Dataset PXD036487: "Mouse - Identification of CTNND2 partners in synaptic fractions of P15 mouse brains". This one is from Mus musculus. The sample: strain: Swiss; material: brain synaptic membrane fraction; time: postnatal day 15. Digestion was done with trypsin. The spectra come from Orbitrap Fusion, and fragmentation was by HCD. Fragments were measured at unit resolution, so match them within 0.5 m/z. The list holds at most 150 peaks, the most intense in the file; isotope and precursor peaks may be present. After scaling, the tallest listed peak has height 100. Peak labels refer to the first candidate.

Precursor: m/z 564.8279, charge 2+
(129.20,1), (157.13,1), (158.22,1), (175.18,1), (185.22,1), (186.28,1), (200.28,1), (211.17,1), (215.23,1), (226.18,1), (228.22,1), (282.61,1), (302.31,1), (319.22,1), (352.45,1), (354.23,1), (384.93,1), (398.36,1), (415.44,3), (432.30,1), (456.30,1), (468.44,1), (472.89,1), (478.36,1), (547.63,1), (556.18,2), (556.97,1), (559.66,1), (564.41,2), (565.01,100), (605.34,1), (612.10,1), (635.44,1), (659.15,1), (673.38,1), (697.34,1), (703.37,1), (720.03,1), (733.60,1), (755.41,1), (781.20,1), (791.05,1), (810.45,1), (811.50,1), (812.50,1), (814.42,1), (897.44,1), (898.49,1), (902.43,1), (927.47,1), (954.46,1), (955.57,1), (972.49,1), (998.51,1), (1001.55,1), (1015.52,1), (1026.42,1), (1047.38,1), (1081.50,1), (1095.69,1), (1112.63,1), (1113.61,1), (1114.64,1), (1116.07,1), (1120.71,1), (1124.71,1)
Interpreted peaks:
175.18 y1
185.22 b2
215.23 y2-NH3
319.22 y3
415.44 y7++
432.30 y4
456.30 b4
472.89 y8++
556.18 precursor-H2O++
673.38 y6
697.34 b6
810.45 b7
897.44 b8
898.49 b8 M+1
927.47 y8-NH3
954.46 b9
955.57 b9 M+1
998.51 y9-NH3
Peptide: LADRIQLSGR (confidence 99%)
Monoisotopic mass: 1127.6411 Da; Error: +0.1 ppm; Explained intensity: 8%; Cleavages seen: 7 of 9; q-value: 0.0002; From protein: Rap guanine nucleotide exchange factor 2 (Rapgef2, Q8CHG7); Taxon: Mus musculus; Precursor neutral mass: 1127.641 Da